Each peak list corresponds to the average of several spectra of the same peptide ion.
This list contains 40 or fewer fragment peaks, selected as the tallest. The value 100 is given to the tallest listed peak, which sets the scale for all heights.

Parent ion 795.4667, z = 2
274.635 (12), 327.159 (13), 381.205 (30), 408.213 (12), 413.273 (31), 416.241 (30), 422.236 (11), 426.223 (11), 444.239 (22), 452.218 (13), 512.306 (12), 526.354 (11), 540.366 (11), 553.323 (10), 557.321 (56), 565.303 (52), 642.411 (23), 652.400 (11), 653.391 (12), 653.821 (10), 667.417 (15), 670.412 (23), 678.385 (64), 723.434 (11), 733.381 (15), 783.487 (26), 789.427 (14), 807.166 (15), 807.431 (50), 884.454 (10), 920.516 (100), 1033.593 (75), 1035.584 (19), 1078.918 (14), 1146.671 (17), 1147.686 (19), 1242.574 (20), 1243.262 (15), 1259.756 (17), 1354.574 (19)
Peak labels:
452.218 y3
565.303 y4
678.385 y5
807.431 y6
920.516 y7
1033.593 y8
1146.671 y9
1259.756 y10
723.434 y12^2+
444.239 b5
557.321 b6
670.412 b7
783.487 b8
789.427 y6-H2O
426.223 b5-H2O
652.400 b7-H2O
416.241 a5
642.411 a7
413.273 int(VSLL)
1147.686 y9 isotope
Candidate: SGVSLLLLEILNYR (confidence 99%)
Modified residues: none
Chemical formula: C73H124N18O21
Theoretical neutral mass: 1588.9188 Da
Bonds covered: 9 of 13
Stretches of unproven order: S1-G2, V3-S4, N12-R14

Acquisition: Sample: Zea mays. Fragmentation used: CID.